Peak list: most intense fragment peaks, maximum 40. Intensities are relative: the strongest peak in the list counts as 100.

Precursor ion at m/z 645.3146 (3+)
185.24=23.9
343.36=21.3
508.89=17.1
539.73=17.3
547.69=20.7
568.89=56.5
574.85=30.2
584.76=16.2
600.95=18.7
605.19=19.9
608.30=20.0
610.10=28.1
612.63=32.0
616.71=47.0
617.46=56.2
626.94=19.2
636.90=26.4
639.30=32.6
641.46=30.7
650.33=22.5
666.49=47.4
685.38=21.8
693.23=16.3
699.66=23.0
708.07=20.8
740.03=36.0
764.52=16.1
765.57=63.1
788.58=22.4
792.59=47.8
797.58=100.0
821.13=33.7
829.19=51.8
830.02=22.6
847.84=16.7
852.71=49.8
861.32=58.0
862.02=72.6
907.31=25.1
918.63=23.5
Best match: VLQDM[Oxidation]VSEESDGRPVTR
Confidence in the match: 0.99
Mods: oxidation on M5; Chemical formula: C78H132N24O31S; Error: +0.4 ppm; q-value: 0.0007; Source protein: PDZ and LIM domain protein 3 (PDLIM3, A0A6J0UD35); Residues: 255-271; Precursor neutral mass: 1932.922 Da
Peak annotations:
ion	m/z
y14^2	797.58
y15^2	861.32
y12^2	666.49
y11^2	616.71
y13^2	740.03
b15-H2O^2	821.13
p-H2O^3	639.30
y16^3	612.63
y15^3	574.85
a2	185.24
y14-H2O^2	788.58
y6	685.38
y6^2	343.36
y9^2	508.89

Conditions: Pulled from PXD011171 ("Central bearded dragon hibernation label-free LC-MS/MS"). Biological source: Pogona vitticeps. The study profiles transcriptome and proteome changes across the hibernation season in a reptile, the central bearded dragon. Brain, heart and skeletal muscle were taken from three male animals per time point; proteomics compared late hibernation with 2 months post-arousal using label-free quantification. Proteins were digested with trypsin. The data come from Orbitrap Fusion Lumos. MS2 resolution: low (0.5 m/z tolerance).